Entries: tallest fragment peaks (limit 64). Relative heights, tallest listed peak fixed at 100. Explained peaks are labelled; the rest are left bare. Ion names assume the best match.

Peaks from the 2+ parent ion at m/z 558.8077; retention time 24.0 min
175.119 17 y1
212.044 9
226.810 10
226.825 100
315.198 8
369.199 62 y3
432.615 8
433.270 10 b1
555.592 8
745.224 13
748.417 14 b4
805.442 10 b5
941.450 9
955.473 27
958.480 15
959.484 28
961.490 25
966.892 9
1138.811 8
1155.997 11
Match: (+304.21)-QSLDGHR, very likely, 90%
PTMs: a TMTpro tag on the N-terminus
Cleavages seen: 4 of 6
Source protein: Pyruvate dehydrogenase E1 component (ace, Q6MQR6)
Residues: 212-218
Species: Bdellovibrio bacteriovorus
Neutral mass: 1115.601 Da
Order not fixed by the main ion series: S2-D4

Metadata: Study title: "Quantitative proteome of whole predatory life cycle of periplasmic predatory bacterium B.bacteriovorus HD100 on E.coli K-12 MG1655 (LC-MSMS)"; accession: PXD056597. The sample comes from Bdellovibrio bacteriovorus HD100. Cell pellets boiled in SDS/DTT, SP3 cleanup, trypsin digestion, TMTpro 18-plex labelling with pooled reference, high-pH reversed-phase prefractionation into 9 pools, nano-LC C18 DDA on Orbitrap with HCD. Sample details: strain: HD100 and K-12 MG1655; material: cell pellet; genotype: wild type; medium: Ca/HEPES buffer. For digestion, trypsin was used. The measurements were made on Orbitrap Fusion Lumos.